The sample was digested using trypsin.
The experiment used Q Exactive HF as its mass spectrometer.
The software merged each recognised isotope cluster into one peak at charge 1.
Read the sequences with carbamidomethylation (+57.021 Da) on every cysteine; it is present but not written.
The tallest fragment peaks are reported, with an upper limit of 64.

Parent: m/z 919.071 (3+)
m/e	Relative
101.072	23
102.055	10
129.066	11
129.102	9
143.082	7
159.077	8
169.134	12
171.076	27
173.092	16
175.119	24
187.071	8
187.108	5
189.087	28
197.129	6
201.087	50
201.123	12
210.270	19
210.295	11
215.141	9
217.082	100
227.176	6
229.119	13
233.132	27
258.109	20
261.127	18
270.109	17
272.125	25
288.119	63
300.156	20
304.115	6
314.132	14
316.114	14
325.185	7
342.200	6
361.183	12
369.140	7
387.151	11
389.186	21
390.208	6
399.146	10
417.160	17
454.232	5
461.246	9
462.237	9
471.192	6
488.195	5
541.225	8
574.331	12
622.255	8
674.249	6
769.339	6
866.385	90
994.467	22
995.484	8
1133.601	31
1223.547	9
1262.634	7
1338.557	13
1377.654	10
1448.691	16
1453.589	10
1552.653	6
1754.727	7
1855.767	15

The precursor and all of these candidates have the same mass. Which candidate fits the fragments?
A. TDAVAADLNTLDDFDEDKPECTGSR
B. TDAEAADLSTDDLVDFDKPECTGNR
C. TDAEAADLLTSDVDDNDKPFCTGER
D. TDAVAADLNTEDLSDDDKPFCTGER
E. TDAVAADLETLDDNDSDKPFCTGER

Answer: C (TDAEAADLLTSDVDDNDKPFCTGER).

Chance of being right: 99%
Peaks accounted for:
Imm-E	102.055
int(AA)	143.082
int(TG)	159.077
int(AE-CO)	173.092
y1	175.119
int(DA)	187.071
a2	189.087
int(AE)	201.087
int(DL-CO)	201.123
b2	217.082
int(LL)	227.176
int(DL)	229.119
int(AAD)	258.109
b3-H2O	270.109
int(AEA)	272.125
b3	288.119
int(ADL)	300.156
int(TSD)	304.115
int(DAE)	316.114
int(DLL)	342.200
y3	361.183
int(DAEA)	387.151
b4-H2O	399.146
b4	417.160
y4	462.237
b5	488.195
b6-H2O	541.225
y5	622.255
y6	769.339
y7	866.385
y8	994.467
y10	1223.547
y11	1338.557
y12	1453.589
y13	1552.653
y15	1754.727
y16	1855.767